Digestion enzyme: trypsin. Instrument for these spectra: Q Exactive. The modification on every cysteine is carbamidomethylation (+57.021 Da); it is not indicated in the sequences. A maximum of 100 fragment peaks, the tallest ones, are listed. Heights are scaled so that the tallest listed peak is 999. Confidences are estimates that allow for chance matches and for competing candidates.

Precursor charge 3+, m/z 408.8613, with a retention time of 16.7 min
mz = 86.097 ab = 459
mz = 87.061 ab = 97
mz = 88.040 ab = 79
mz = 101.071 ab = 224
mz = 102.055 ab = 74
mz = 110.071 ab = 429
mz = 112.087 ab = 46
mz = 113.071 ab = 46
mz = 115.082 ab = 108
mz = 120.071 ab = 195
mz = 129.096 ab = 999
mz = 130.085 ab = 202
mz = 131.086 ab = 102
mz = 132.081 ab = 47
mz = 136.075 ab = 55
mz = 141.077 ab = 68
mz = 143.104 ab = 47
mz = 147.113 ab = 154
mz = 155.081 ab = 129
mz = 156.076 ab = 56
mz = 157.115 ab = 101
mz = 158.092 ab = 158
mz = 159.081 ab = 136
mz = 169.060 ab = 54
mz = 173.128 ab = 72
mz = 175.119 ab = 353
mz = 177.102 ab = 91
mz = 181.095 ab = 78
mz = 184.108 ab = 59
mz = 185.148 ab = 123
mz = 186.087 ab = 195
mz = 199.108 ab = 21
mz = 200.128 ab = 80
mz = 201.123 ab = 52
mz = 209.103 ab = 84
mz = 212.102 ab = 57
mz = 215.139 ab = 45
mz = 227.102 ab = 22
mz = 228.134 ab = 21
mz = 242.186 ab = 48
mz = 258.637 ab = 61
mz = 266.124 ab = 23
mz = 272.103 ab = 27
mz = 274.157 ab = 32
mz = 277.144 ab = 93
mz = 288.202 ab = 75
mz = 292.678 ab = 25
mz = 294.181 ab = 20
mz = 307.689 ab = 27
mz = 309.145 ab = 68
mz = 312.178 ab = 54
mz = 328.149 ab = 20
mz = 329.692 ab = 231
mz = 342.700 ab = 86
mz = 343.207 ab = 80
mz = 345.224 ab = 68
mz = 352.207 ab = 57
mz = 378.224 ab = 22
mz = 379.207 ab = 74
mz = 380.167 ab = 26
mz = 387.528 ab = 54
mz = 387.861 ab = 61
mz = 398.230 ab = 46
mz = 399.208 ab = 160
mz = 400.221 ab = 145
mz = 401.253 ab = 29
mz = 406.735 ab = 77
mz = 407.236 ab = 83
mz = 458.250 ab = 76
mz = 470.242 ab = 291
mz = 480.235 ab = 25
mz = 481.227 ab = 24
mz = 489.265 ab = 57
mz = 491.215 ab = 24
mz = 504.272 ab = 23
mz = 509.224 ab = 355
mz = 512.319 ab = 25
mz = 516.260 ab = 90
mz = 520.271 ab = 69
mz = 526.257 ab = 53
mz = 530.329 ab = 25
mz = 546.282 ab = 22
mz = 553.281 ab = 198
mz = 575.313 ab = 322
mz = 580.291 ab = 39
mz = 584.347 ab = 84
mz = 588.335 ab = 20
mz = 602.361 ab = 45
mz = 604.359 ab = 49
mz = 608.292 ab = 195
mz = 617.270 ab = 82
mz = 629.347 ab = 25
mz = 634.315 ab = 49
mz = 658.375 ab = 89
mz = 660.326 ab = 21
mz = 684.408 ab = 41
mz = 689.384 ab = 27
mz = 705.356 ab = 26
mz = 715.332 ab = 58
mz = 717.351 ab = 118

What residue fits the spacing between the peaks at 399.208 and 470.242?
It works out to 71.034, which fits alanine (A) (residue mass 71.037).

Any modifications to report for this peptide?
Yes, modified as follows: oxidation on M7.

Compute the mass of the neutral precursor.
By the relation M = (m/z − 1.00728) × 3, M is 1223.562 Da.

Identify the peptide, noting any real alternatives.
{"HAGWGVM(+15.99)ASHR": "high"}

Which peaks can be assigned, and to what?
175.119 = y1, 312.178 = y2, 399.208 = y3, 470.242 = y4, 309.145 = y5²⁺, 209.103 = b2, 266.124 = b3, 509.224 = b5, 608.292 = b6, 158.092 = y1-NH3, 553.281 = y5-CH4SO, 277.144 = y5-CH4SO²⁺, 491.215 = b5-H2O, 481.227 = a5, 387.528 = precursor-CH4SO³⁺, 110.071 = imm. H, 112.087 = imm. R-NH3, 387.861 = precursor-CH4SO³⁺+i

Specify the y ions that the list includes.
y1, y2, y3, y4 and y5.